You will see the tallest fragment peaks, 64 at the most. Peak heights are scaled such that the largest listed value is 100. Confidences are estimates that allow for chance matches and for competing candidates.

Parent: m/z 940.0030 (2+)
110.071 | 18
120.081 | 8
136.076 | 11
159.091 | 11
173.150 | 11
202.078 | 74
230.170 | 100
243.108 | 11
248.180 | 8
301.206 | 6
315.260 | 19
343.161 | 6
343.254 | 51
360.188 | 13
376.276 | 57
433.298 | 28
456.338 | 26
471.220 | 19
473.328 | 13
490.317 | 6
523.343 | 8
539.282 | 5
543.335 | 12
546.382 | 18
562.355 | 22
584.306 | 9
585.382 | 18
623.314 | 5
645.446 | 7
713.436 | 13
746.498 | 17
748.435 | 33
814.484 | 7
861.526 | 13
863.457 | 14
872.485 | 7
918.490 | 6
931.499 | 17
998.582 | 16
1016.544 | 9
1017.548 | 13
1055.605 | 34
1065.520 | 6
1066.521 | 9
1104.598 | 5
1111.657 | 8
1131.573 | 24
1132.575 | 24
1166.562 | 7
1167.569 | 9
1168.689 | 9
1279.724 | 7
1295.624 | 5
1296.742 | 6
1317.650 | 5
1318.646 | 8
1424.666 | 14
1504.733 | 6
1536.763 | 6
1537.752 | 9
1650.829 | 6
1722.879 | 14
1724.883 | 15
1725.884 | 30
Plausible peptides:
- [+229.1629]-LIEQTSDDWWK[+229.1629] | near certain, 99%
PTMs: a TMT 6/10/11-plex tag on the N-terminus and a TMT 6/10/11-plex tag on K11
Elemental formula: C81[13C]8H133N17[15N]2O25
Theoretical neutral mass: 1877.9929 Da
Intensity explained: 47%
Bonds covered: 9 of 10
Peak annotations: 159.091 -> imm(W) | 230.170 -> cleaved tag | 315.260 -> a1 | 343.254 -> b1 | 376.276 -> y1 | 456.338 -> b2 | 562.355 -> y2 | 585.382 -> b3 | 713.436 -> b4 | 748.435 -> y3 | 814.484 -> b5 | 863.457 -> y4 | 931.499 -> precursor-NH3^2+ | 1016.544 -> b7 | 1065.520 -> y6 | 1131.573 -> b8 | 1132.575 -> b8 isotope | 1166.562 -> y7 | 1167.569 -> y7 isotope | 1317.650 -> b9 | 1318.646 -> b9 isotope | 1536.763 -> y10

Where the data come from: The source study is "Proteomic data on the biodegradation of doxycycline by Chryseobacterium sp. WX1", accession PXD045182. Species sampled: Chryseobacterium sp. P567. Recorded for this sample: strain: WX1; material: cells; time: 24 h; medium: doxycycline degradation medium. Proteolysis was carried out with trypsin. MS/MS on Orbitrap Exploris 480, fragmentation by HCD.